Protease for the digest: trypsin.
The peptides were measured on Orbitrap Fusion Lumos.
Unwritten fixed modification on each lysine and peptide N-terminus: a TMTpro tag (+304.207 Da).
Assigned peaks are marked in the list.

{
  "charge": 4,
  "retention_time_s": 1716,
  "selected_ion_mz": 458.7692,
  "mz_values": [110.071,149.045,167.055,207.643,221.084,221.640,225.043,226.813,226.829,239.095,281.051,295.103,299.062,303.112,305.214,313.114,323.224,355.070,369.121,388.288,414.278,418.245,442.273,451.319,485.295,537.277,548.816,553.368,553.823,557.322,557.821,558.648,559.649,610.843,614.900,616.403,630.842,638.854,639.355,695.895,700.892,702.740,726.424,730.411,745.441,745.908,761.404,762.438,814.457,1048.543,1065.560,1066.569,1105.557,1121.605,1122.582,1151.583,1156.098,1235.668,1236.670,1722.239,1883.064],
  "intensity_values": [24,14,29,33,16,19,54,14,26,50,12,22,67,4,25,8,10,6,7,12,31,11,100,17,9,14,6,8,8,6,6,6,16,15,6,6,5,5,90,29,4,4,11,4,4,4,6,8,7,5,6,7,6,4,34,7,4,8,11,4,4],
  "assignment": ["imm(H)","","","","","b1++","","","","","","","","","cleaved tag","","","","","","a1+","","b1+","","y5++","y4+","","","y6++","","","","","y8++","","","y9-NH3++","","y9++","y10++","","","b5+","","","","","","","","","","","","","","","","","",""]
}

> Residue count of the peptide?
The peptide has 11 residues.

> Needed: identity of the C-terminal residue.
R, arginine.

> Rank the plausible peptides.
HIGGGHKQAYR, 0.99